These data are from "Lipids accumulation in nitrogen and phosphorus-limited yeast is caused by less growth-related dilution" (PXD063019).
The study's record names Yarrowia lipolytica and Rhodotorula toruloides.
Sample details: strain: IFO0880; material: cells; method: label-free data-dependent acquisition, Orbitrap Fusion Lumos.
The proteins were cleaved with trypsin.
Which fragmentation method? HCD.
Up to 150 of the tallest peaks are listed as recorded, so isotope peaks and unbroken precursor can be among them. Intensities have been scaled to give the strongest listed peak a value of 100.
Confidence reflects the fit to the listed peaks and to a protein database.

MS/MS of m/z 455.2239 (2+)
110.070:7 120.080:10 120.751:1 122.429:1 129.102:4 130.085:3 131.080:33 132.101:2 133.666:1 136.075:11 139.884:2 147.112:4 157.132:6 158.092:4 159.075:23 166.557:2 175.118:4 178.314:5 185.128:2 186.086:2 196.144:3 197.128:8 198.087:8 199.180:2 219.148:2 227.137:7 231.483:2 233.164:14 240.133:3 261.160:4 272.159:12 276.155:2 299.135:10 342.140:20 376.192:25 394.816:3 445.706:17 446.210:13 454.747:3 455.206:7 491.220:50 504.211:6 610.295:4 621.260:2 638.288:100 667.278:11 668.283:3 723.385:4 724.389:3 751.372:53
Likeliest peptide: SALFDNSR
Probability correct: 99%
Close rivals: none found
Precursor mass error: -2.1 ppm
Observed mass: 908.433 Da
Residues the ladder does not order: S1-A2, N6-S7
Labelled peaks:
ion	m/z
y1	175.118
y3	376.192
y4	491.220
y5	638.288
y6	751.372
b2	159.075
b3	272.159
y1-NH3	158.092
y5-NH3	621.260
a2	131.080
int(AL-CO)	157.132
int(AL)	185.128
int(LF-CO)	233.164
int(LF)	261.160
F immonium	120.080